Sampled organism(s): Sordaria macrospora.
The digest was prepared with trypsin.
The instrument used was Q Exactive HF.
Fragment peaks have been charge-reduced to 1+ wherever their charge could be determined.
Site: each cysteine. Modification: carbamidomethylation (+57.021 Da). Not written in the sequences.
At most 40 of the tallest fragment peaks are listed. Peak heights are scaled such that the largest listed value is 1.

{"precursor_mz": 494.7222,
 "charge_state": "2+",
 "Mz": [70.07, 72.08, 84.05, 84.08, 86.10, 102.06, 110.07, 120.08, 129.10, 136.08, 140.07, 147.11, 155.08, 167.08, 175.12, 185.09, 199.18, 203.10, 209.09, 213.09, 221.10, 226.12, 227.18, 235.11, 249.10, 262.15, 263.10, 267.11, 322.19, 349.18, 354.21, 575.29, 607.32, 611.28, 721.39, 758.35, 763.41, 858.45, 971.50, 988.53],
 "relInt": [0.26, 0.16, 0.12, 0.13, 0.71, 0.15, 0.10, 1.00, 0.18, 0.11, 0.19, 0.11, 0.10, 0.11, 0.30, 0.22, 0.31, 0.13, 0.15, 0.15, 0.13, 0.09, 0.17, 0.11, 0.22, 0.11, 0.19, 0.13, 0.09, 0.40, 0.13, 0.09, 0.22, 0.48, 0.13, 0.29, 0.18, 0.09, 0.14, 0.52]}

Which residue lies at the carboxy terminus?
It is arginine (R).

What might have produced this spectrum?
ETFDFSSR
Confidence: 0.98

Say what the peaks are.
y1 175.12 | y2 262.15 | y3 349.18 | y5 611.28 | y6 758.35 | b2-H2O 213.09 | a1 102.06 | a2 203.10 | imm(E-H2O) 84.05 | imm(F) 120.08

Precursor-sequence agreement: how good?
Using the theoretical m/z of 494.7222, one obtains an error of +0.1 ppm.

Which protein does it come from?
ABC transporter domain-containing protein (SMACR_06701, A0A8S8ZTT0), residues 149 to 156.

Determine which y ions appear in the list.
y1, y2, y3, y5 and y6.

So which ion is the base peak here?
The peak at m/z 120.08 comes from imm(F), that is, the immonium ion of phenylalanine.